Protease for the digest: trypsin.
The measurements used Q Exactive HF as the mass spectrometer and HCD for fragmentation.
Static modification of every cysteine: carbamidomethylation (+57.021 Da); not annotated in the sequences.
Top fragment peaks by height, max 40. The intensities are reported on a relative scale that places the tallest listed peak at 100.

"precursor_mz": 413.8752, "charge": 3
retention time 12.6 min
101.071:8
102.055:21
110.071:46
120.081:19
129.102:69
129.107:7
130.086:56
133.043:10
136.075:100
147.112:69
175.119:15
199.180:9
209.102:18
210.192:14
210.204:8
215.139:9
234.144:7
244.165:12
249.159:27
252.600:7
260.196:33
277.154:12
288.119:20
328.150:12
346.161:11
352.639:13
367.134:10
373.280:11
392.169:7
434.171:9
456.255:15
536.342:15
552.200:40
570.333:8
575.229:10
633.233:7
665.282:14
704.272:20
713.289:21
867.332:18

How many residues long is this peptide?
Length: 10 residues.

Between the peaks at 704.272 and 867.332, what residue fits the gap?
The gap is 163.060, which matches tyrosine (Y), residue mass 163.063.

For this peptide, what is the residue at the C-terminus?
K, lysine.

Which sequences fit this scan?
AHHNDEYIIK
Probability: 0.99
Also possible: nothing close

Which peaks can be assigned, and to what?
136.08: imm(Y) | 147.11: y1 | 129.10: y1-H2O | 130.09: y1-NH3 | 110.07: imm(H) | 260.20: y2 | 249.16: int. YI-CO | 102.06: imm(E) | 288.12: b5++ | 704.27: b6 | 209.10: b2 | 867.33: b7 | 536.34: y4 | 352.64: b6++ | 328.15: b3-H2O | 277.15: int. YI | 346.16: b3 | 373.28: y3 | 367.13: int. HND | 575.23: b5 | 434.17: b7++

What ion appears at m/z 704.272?
The peak at m/z 704.272 is b6: the first 6 residues (AHHNDE), charge 1+.

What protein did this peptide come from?
Endothelin-converting enzyme 1-like (LOC116294768, A0A6P8HST7, Actinia tenebrosa), residues 207 to 216.

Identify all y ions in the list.
y1, y2, y3 and y4.